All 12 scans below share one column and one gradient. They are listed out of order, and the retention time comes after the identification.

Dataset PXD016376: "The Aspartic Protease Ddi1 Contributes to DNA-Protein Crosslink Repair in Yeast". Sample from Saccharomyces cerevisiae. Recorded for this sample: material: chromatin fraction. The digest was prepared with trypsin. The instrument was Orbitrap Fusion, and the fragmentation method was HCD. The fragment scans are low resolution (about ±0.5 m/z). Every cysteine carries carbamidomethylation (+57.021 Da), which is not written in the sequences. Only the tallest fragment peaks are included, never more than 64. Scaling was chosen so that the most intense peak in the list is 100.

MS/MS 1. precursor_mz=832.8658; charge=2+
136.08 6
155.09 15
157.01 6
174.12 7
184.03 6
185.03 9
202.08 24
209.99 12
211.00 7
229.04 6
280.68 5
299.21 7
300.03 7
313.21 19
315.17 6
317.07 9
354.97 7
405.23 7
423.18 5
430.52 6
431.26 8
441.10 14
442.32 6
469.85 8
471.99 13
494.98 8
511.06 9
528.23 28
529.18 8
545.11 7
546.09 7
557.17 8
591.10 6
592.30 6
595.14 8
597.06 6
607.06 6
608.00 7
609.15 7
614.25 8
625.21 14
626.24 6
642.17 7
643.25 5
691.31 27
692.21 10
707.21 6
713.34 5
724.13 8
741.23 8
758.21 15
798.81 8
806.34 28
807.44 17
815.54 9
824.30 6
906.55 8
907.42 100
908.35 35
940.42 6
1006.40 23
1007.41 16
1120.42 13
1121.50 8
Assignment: NSDNNNVTDYSQSAK(+8.01) (0.99)
Annotation: 136.08 = imm Y, 155.09 = y1, 174.12 = a2, 184.03 = b2-H2O, 185.03 = b2-NH3, 202.08 = b2, 299.21 = b3-H2O, 313.21 = y3, 317.07 = b3, 423.18 = y4-H2O, 431.26 = b4, 441.10 = y4, 528.23 = y5, 529.18 = y5 M+1, 545.11 = b5, 642.17 = b6-NH3, 691.31 = y6, 692.21 = y6 M+1, 741.23 = b7-NH3, 758.21 = b7, 806.34 = y7, 807.44 = y7 M+1, 907.42 = y8, 908.35 = y8 M+1, 1006.40 = y9, 1007.41 = y9 M+1, 1120.42 = y10 or b10-NH3
Recorded at 22.7 min

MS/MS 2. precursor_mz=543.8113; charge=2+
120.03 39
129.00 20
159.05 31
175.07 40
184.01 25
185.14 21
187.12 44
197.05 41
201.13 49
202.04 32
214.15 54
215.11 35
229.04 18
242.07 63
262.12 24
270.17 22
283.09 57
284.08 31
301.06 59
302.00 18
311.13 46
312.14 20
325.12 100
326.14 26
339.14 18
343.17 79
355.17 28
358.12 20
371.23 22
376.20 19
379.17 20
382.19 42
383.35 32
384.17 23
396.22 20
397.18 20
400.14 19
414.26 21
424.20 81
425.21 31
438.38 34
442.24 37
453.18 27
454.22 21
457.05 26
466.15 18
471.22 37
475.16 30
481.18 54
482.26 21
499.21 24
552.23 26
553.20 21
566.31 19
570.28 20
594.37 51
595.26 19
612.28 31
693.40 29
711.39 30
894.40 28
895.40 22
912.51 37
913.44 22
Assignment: GALTVGIVNSVG (0.99)
Annotation: 129.00 = b2, 175.07 = y2, 214.15 = a3, 242.07 = b3, 262.12 = y3, 325.12 = b4-H2O, 343.17 = b4, 358.12 = y4-H2O, 376.20 = y4, 414.26 = a5, 424.20 = b5-H2O, 425.21 = b5-H2O M+1, 442.24 = b5, 475.16 = y5, 499.21 = b6, 570.28 = y6-H2O, 594.37 = b7-H2O, 595.26 = b7-H2O M+1, 612.28 = b7, 693.40 = b8-H2O, 711.39 = b8, 894.40 = b10-H2O, 912.51 = b10, 913.44 = b10 M+1
Recorded at 57.0 min

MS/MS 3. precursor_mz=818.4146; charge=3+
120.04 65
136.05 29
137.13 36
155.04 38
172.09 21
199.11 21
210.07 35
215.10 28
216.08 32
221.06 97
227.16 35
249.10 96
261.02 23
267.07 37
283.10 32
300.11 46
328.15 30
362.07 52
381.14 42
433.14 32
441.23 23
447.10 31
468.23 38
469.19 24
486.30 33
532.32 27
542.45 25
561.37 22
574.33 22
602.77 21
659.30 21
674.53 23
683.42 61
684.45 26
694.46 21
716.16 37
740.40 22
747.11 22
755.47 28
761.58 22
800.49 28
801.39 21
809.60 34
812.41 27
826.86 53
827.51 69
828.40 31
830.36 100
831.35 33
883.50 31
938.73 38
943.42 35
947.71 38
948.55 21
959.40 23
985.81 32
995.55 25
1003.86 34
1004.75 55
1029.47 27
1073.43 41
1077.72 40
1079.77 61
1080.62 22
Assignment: GNQFLQENK(+8.01)LDNTLFSQSPEK(+8.01) (0.99)
Annotation: 120.04 = imm F, 155.04 = y1, 172.09 = b2, 283.10 = b3-NH3, 300.11 = b3, 381.14 = y3, 447.10 = b4, 468.23 = y4, 683.42 = y6, 684.45 = y6 M+1, 761.58 = y19+++ or y13++, 830.36 = y7, 831.35 = y7 M+1, 883.50 = y15++, 943.42 = y8, 947.71 = y16++, 1003.86 = y17++, 1077.72 = y18++
Recorded at 49.8 min

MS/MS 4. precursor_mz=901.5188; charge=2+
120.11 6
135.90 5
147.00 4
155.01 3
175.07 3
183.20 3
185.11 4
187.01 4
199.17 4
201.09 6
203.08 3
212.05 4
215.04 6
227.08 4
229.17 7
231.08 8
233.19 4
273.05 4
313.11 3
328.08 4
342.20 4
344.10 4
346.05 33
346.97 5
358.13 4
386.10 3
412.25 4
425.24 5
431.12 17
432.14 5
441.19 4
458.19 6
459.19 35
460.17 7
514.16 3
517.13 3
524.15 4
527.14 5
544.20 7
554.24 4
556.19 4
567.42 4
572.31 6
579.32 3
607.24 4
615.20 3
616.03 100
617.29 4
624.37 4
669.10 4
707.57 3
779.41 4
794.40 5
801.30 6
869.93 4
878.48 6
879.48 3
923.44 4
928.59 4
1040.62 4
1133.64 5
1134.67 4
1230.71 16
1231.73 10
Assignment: TEDIIPPLEGIVIVQR(+10.01) (0.99)
Annotation: 185.11 = y1, 203.08 = a2, 231.08 = b2, 313.11 = y2, 328.08 = b3-H2O, 346.05 = b3, 412.25 = y3, 431.12 = a4, 441.19 = b4-H2O, 459.19 = b4, 460.17 = b4 M+1, 544.20 = a5, 554.24 = b5-H2O, 567.42 = y10++, 572.31 = b5, 616.03 = y11++, 624.37 = y5, 794.40 = y7, 879.48 = b8, 923.44 = y8, 1133.64 = y10, 1134.67 = y10 M+1, 1230.71 = y11, 1231.73 = y11 M+1
Recorded at 69.6 min

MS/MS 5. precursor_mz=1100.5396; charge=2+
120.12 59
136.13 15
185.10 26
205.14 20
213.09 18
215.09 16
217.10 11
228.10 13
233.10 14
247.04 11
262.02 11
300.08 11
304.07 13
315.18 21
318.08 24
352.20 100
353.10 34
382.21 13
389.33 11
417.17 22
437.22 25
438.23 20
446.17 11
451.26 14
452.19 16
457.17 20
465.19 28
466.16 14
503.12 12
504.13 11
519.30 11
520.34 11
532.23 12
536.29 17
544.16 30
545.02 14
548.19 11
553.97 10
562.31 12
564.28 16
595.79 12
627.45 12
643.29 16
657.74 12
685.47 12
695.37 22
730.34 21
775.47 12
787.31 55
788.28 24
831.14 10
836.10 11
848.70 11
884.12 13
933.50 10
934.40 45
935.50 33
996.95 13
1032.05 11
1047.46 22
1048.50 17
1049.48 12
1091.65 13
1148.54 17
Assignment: FGFIVMDGQGTLFGSVSGNTR(+10.01) (0.99)
Annotation: 185.10 = y1, 205.14 = b2, 352.20 = b3, 353.10 = b3 M+1, 437.22 = a4, 457.17 = y4, 465.19 = b4, 536.29 = a5, 544.16 = y5, 545.02 = y5 M+1, 564.28 = b5, 643.29 = y6, 695.37 = b6, 730.34 = y7, 787.31 = y8, 788.28 = y8 M+1, 934.40 = y9, 935.50 = y9 M+1, 1047.46 = y10, 1048.50 = y10 M+1, 1091.65 = precursor-H2O++, 1148.54 = y11
Recorded at 71.5 min

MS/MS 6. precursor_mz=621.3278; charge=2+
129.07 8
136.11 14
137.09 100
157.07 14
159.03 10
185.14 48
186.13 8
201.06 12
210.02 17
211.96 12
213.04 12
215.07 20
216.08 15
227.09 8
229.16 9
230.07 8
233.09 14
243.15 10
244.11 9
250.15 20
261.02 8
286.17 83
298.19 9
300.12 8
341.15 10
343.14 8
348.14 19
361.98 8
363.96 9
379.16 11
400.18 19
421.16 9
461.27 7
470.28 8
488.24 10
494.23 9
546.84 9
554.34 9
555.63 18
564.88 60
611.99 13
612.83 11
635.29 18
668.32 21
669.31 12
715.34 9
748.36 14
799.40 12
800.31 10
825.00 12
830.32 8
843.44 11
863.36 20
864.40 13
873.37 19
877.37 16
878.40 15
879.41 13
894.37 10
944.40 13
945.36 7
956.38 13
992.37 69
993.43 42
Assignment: IK(+8.01)EDLFSDTR(+10.01) (0.99)
Annotation: 185.14 = y1, 233.09 = b2-NH3, 250.15 = b2, 286.17 = y2, 379.16 = b3, 488.24 = y4, 494.23 = b4, 564.88 = y9++, 635.29 = y5, 748.36 = y6, 863.36 = y7, 864.40 = y7 M+1, 956.38 = b8, 992.37 = y8, 993.43 = y8 M+1
Recorded at 32.7 min

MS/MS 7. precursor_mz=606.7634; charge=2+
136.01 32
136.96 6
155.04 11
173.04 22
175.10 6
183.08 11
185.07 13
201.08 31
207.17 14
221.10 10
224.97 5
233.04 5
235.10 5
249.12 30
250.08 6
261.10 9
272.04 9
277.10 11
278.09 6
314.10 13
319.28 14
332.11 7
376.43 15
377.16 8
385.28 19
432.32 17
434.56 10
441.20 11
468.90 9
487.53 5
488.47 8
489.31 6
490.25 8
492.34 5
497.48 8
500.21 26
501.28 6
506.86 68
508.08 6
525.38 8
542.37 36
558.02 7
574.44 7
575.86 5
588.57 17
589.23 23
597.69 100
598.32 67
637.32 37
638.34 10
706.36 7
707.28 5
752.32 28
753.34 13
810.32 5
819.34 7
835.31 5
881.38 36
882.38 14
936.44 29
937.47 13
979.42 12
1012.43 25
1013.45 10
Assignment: EAMEDHDLSR(+10.01) (0.99)
Annotation: 173.04 = a2, 183.08 = b2-H2O, 185.07 = y1, 201.08 = b2, 272.04 = y2, 314.10 = b3-H2O, 319.28 = y5++, 332.11 = b3, 385.28 = y3, 432.32 = y7-H2O++, 441.20 = y7++, 500.21 = y4, 501.28 = y4 M+1, 506.86 = y8++, 542.37 = y9++, 597.69 = precursor-H2O++, 637.32 = y5, 638.34 = y5 M+1, 752.32 = y6, 753.34 = y6 M+1, 810.32 = b7-H2O, 881.38 = y7, 882.38 = y7 M+1, 1012.43 = y8, 1013.45 = y8 M+1
Recorded at 19.2 min

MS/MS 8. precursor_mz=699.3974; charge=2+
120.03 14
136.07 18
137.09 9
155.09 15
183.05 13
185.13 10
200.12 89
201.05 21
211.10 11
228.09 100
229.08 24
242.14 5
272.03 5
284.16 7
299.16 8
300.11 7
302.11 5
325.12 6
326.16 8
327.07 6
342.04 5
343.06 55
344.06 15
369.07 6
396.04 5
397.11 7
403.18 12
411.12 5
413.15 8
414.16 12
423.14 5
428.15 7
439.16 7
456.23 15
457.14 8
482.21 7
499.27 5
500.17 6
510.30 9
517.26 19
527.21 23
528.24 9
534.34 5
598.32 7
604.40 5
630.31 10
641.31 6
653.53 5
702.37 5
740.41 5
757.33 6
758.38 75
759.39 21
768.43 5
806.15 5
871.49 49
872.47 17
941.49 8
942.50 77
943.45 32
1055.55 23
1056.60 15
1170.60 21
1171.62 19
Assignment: NLDIALGAINTFK(+8.01) (0.99)
Annotation: 120.03 = imm F, 155.09 = y1, 200.12 = a2, 211.10 = b2-NH3, 228.09 = b2, 284.16 = y2-H2O, 302.11 = y2, 325.12 = b3-H2O, 326.16 = b3-NH3, 343.06 = b3, 403.18 = y3, 428.15 = a4, 439.16 = b4-NH3, 456.23 = b4, 500.17 = y4-NH3, 510.30 = b5-NH3, 517.26 = y4, 527.21 = b5, 528.24 = b5 M+1, 630.31 = y5, 758.38 = y7, 759.39 = y7 M+1, 768.43 = b8, 871.49 = y8, 872.47 = y8 M+1, 942.50 = y9, 943.45 = y9 M+1, 1055.55 = y10, 1056.60 = y10 M+1, 1170.60 = y11, 1171.62 = y11 M+1
Recorded at 61.9 min

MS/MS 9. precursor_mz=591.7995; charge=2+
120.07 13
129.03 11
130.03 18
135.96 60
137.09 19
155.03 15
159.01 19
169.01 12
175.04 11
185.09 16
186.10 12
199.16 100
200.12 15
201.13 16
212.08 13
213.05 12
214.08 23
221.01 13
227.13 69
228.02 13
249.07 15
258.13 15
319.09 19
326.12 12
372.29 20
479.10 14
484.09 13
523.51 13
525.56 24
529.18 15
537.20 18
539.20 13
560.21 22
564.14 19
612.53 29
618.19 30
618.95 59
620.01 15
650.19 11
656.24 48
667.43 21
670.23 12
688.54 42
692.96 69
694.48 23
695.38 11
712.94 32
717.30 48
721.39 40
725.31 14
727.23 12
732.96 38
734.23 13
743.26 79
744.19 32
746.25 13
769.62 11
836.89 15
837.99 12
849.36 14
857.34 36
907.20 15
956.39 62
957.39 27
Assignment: LIVNPSECDK(+8.01) (0.98)
Annotation: 155.03 = y1, 199.16 = a2, 227.13 = b2, 326.12 = b3, 372.29 = y6++, 537.20 = b5, 725.31 = y6-H2O or a7, 743.26 = y6, 744.19 = y6 M+1, 857.34 = y7, 956.39 = y8, 957.39 = y8 M+1
Recorded at 30.4 min

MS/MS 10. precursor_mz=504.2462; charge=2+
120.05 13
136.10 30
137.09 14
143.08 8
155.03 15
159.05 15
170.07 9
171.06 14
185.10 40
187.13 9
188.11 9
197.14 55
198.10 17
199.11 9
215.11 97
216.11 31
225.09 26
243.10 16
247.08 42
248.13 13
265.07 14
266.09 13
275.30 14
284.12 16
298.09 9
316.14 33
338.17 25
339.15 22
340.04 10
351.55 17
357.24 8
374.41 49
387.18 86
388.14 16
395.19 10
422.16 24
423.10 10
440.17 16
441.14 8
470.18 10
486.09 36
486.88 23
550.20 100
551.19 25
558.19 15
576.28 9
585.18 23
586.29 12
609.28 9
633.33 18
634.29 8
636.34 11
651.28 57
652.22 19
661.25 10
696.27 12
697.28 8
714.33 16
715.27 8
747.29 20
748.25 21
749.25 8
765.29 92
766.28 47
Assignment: ELNTYAMR(+10.01) (0.99)
Annotation: 136.10 = imm Y, 185.10 = y1, 215.11 = a2, 225.09 = b2-H2O, 243.10 = b2, 298.09 = y2-H2O, 316.14 = y2, 357.24 = b3, 387.18 = y3, 388.14 = y3 M+1, 440.17 = b4-H2O, 550.20 = y4, 551.19 = y4 M+1, 633.33 = y5-H2O, 651.28 = y5, 652.22 = y5 M+1, 747.29 = y6-H2O, 765.29 = y6, 766.28 = y6 M+1
Recorded at 30.2 min

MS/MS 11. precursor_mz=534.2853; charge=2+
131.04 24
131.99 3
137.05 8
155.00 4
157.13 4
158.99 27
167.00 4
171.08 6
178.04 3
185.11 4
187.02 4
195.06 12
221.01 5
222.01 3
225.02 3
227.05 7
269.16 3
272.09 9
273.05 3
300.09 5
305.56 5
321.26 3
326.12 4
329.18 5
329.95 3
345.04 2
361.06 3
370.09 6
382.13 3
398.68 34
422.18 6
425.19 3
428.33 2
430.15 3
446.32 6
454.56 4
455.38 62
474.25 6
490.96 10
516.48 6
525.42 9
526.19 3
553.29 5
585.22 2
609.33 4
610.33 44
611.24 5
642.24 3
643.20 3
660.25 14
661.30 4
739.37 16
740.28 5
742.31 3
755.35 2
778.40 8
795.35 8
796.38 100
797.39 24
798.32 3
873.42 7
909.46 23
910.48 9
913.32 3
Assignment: SAIGEGMTR(+10.01)K(+8.01) (0.99)
Annotation: 131.04 = a2, 137.05 = y1-H2O, 155.00 = y1, 158.99 = b2, 272.09 = b3, 321.26 = y2, 329.18 = b4, 398.68 = y7++, 422.18 = y3, 455.38 = y8++, 490.96 = y9++, 525.42 = precursor-H2O++, 553.29 = y4, 610.33 = y5, 611.24 = y5 M+1, 739.37 = y6, 740.28 = y6 M+1, 778.40 = y7-H2O, 796.38 = y7, 797.39 = y7 M+1, 909.46 = y8, 910.48 = y8 M+1, 913.32 = b9
Recorded at 11.6 min

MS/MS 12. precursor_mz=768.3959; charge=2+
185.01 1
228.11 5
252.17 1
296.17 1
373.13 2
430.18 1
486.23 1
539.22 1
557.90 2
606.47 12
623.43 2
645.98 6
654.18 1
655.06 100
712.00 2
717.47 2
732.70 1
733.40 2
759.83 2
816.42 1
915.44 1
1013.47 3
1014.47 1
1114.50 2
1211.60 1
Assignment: INPPTGADFHITSR(+10.01) (0.99)
Annotation: 228.11 = b2, 373.13 = y3, 486.23 = y4, 606.47 = y11++, 645.98 = y12-H2O++, 655.06 = y12++, 1013.47 = y9, 1014.47 = y9 M+1
Recorded at 39.3 min